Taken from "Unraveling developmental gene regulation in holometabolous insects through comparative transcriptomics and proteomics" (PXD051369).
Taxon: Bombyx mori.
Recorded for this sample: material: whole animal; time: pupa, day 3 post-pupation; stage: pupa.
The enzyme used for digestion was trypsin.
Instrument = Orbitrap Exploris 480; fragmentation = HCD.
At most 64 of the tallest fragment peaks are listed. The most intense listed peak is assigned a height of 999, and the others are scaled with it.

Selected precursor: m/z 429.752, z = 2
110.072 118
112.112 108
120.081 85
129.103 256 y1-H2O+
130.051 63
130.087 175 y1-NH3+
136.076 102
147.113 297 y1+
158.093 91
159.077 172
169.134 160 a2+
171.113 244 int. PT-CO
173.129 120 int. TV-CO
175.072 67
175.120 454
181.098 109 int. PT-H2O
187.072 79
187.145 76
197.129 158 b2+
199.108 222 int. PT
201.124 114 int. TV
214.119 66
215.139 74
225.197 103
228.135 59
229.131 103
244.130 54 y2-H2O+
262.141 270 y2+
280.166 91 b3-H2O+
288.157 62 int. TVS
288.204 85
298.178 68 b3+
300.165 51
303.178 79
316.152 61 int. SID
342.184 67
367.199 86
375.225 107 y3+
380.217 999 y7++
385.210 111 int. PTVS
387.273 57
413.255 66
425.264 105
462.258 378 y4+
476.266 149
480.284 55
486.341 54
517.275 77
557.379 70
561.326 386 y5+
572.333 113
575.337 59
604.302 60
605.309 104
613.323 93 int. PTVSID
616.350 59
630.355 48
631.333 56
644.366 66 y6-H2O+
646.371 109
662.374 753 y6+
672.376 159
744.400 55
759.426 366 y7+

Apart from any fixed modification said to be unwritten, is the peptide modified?
No, there is none to report.

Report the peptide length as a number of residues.
It has 8 residues.

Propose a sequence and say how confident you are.
VPTVSIDK - 99%